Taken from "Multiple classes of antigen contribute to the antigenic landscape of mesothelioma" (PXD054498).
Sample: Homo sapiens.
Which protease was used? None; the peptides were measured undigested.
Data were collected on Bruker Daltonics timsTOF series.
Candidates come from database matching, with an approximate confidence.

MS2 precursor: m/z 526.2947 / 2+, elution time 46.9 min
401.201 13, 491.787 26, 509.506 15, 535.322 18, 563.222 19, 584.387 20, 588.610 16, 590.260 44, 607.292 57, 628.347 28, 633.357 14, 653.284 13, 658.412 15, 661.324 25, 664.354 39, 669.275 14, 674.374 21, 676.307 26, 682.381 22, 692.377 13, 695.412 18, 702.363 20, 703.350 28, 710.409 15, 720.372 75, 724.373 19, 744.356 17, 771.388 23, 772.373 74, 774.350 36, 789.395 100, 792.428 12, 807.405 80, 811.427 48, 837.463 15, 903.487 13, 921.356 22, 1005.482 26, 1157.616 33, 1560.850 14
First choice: QHNNLLSIL (very likely, 90%)
Chemical formula: C46H78N14O14
Calculated monoisotopic mass: 1050.5822 Da
Precursor mass error: -7.0 ppm
Explained intensity: 37%
Cleavages seen: 3 of 8
Protein: Protein phosphatase 3 catalytic subunit alpha (PPP3CA, Q08209)
Residues: 270-278
Species: Homo sapiens
Marked peaks: {"789.395": "b7-H2O", "807.405": "b7", "720.372": "b6", "607.292": "b5", "590.260": "b5-NH3", "703.350": "b6-NH3", "702.363": "b6-H2O", "692.377": "a6", "903.487": "b8-NH3"}